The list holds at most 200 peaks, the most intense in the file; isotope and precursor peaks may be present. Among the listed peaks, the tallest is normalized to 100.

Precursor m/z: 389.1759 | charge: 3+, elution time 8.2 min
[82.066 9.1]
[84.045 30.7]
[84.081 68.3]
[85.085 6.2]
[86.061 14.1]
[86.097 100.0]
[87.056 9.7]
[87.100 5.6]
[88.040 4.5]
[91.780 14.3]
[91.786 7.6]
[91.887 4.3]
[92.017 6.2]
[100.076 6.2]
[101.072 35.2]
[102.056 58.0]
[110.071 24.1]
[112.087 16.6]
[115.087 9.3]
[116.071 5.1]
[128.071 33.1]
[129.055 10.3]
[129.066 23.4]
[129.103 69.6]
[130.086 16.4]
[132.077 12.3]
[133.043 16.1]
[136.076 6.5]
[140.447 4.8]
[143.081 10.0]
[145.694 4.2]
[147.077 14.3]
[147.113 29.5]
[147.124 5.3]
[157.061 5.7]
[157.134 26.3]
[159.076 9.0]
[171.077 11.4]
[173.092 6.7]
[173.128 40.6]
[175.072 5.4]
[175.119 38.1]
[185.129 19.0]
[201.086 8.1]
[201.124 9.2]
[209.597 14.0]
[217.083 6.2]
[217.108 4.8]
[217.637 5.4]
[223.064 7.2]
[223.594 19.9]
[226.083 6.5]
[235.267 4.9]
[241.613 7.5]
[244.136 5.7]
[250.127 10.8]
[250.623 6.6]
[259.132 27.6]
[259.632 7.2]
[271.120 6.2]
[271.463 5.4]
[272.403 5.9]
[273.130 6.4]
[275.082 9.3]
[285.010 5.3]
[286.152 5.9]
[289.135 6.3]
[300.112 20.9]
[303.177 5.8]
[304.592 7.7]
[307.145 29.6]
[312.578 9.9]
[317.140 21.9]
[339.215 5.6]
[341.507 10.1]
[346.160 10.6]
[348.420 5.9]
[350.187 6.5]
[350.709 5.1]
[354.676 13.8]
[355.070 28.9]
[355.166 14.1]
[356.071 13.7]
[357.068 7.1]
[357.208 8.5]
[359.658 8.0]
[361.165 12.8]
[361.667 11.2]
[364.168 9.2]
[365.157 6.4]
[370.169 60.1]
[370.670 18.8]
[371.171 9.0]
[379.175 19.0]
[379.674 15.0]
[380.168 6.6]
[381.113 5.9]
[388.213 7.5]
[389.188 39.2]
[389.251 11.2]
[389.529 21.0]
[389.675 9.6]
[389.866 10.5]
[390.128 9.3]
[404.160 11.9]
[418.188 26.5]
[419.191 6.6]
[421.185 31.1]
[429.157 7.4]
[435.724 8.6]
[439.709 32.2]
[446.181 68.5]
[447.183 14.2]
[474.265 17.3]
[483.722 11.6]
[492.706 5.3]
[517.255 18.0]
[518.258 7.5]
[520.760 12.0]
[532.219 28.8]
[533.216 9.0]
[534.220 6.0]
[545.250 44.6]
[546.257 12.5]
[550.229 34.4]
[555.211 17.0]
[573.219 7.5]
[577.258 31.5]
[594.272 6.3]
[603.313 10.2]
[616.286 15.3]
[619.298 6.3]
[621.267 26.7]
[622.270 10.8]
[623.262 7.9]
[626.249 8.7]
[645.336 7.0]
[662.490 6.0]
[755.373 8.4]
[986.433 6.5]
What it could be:
#1 C[Carbamidomethyl]REVAENC[Carbamidomethyl]K (prob. 0.99)
Molecular formula: C44H76N16O17S2 | Monoisotopic mass: 1164.5016 Da | Precursor error: +3.7 ppm | Backbone bonds with an ion: 7 of 8 | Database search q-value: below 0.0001 | Protein: Isocitrate dehydrogenase [NAD] subunit alpha, mitochondrial (Idh3a, Q9D6R2) | Location: 215-223 | Taxon: Mus musculus
Peak annotations: y1 at 147.113; y2 at 307.145; y3 at 421.185; y4 at 550.229; y5 at 621.267; b2 at 317.140; b2^2+ at 159.076; b3 at 446.181; b3^2+ at 223.594; b4 at 545.250; b4^2+ at 273.130; b5 at 616.286; y1-H2O at 129.103; y1-NH3 at 130.086; y2-H2O at 289.135; y3-NH3 at 404.160; y4-H2O at 532.219; b2-NH3 at 300.112; b3-NH3 at 429.157; b6-H2O^2+ at 364.168; a1 at 133.043; a3 at 418.188; a4 at 517.255; immonium E-H2O at 84.045; immonium K-NH3 at 84.081; immonium N at 87.056; immonium E at 102.056; immonium R-NH3 at 112.087; immonium K-NH3 M+1 at 85.085; a3 M+1 at 419.191; b3 M+1 at 447.183; a4 M+1 at 518.258; b4 M+1 at 546.257; y5 M+1 at 622.270

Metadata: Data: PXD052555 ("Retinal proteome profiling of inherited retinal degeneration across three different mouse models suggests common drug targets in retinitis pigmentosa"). The sample under study is from Mus musculus. Sample conditions: material: retina; genotype: wild type; health: healthy; time: postnatal day 38; setting: dark rearing to postnatal day 28, then cyclic light rearing for 9 days; sex: female. The proteins had been digested by trypsin. Fragment spectra were generated by HCD and measured on Q Exactive.